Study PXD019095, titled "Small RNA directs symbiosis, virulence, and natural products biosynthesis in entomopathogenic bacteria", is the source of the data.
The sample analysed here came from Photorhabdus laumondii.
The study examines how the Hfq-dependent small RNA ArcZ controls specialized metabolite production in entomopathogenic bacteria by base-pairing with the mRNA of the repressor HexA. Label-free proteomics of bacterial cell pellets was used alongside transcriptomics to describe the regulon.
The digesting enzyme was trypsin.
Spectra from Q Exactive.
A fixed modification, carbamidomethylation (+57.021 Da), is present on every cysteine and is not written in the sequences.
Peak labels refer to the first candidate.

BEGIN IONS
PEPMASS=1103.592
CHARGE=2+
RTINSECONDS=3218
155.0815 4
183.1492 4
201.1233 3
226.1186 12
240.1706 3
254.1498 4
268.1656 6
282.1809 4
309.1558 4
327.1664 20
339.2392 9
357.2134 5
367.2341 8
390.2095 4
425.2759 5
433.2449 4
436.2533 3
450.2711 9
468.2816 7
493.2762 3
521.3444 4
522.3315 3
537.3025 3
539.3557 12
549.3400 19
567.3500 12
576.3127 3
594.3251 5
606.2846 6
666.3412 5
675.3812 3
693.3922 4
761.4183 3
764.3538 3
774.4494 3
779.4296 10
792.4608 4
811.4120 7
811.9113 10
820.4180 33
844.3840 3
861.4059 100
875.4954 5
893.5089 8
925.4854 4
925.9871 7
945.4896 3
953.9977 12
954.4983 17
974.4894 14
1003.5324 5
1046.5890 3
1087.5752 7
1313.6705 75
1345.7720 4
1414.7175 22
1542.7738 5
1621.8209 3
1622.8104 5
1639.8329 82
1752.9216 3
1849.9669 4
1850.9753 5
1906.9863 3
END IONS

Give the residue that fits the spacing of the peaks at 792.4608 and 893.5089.
Gap of 101.0481 observed, consistent with residue mass 101.0477 for threonine (T).

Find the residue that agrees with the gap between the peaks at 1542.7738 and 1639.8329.
Gap of 97.0591 observed, consistent with residue mass 97.0528 for proline (P).

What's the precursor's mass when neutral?
2205.169 Da, calculated as (m/z − 1.00728) × 2.

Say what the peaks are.
390.2095 = y_3 +QSR; 606.2846 = y_5 +SE; 764.3538 = y_7 +SA; 861.4059 = y_8 +P; 974.4894 = y_9 +I; 1087.5752 = y_10 +L; 1313.6705 = y_12 +PE; 1414.7175 = y_13 +T; 1542.7738 = y_14 +Q; 1639.8329 = y_15 +P; 820.4180 = y_15(2+); 1752.9216 = y_16 +L; 1849.9669 = y_17 +P; 925.4854 = y_17(2+); 1906.9863 = y_18 +G; 953.9977 = y_18(2+); 1003.5324 = y_19(2+) +V; 201.1233 = b_2 +VT; 357.2134 = b_4 +VG; 567.3500 = b_6 +PL; 792.4608 = b_8 +PQ; 893.5089 = b_9 +T; 1345.7720 = b_13; 844.3840 = y_8-NH3; 1621.8209 = y_15-H2O; 1622.8104 = y_15-NH3; 811.4120 = y_15-H2O(2+); 811.9113 = y_15-NH3(2+); 945.4896 = y_18-NH3(2+); 282.1809 = b_3-H2O; 436.2533 = b_5-H2O; 549.3400 = b_6-H2O; 774.4494 = b_8-H2O; 875.4954 = b_9-H2O; 539.3557 = a_6; 155.0815 = int GP; 226.1186 = int PQ; 254.1498 = int VGP; 268.1656 = int GPL; 309.1558 = int PQT-H2O; 327.1664 = int PQT; 367.2341 = int VGPL; 537.3025 = int PLPQT; 666.3412 = int PQTPEL; 925.9871 = y_17(2+) 13C; 954.4983 = y_18(2+) 13C; 1850.9753 = y_17 13C

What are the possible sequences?
1. VTVGPLPQTPELIPSASEQSR - very strong, 99%

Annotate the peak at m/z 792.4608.
The ion observed at m/z 792.4608 is b_8. It represents the first 8 residues (VTVGPLPQ), charge 1+.

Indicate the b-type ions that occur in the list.
b2, b4, b6, b8, b9 and b13.

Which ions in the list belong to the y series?
y3, y5, y7, y8, y9, y10, y12, y13, y14, y15, y16, y17, y18 and y19.